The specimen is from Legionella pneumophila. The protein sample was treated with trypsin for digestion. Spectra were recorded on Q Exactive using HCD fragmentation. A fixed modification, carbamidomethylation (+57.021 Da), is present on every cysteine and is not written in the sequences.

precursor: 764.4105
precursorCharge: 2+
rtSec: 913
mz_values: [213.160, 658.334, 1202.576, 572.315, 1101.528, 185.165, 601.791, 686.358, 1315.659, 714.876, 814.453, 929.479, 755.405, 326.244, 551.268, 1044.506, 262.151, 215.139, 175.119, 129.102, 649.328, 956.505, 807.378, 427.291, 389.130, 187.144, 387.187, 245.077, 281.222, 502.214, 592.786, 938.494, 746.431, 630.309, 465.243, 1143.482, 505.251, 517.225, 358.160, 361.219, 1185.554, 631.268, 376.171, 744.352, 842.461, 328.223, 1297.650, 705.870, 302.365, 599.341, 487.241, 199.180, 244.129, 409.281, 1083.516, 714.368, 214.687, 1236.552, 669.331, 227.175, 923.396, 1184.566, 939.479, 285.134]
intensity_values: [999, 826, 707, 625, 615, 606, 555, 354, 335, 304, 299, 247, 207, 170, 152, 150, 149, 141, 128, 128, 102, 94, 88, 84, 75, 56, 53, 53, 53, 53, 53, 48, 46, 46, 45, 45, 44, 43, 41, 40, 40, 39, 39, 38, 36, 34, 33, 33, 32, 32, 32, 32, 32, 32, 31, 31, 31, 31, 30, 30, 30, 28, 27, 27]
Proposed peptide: VLLTGDDKNPNVSR (confidence 0.99)
PTMs: none
Molecular formula: C64H110N20O23
Share of listed intensity explained: 90%
Bond coverage: 12 of 13
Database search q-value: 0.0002
Stretches of unproven order: P10-N11
Identified fragments:
m/z 175.119: y1
m/z 262.151: y2
m/z 361.219: y3
m/z 572.315: y5
m/z 686.358: y6
m/z 814.453: y7
m/z 929.479: y8
m/z 465.243: y8++
m/z 1044.506: y9
m/z 1101.528: y10
m/z 551.268: y10++
m/z 1202.576: y11
m/z 601.791: y11++
m/z 1315.659: y12
m/z 658.334: y12++
m/z 714.876: y13++
m/z 213.160: b2
m/z 326.244: b3
m/z 427.291: b4
m/z 599.341: b6
m/z 714.368: b7
m/z 842.461: b8
m/z 956.505: b9
m/z 669.331: y6-NH3
m/z 1083.516: y10-H2O
m/z 1184.566: y11-H2O
m/z 1185.554: y11-NH3
m/z 592.786: y11-H2O++
m/z 1297.650: y12-H2O
m/z 649.328: y12-H2O++
m/z 705.870: y13-H2O++
m/z 409.281: b4-H2O
m/z 938.494: b9-H2O
m/z 939.479: b9-NH3
m/z 185.165: a2
m/z 755.405: precursor-H2O++
m/z 187.144: internal LT-CO
m/z 199.180: internal LL-CO
m/z 215.139: internal LT
m/z 227.175: internal LL
m/z 244.129: internal DK
m/z 328.223: internal LLT
m/z 387.187: internal LTGD
m/z 389.130: internal TGDD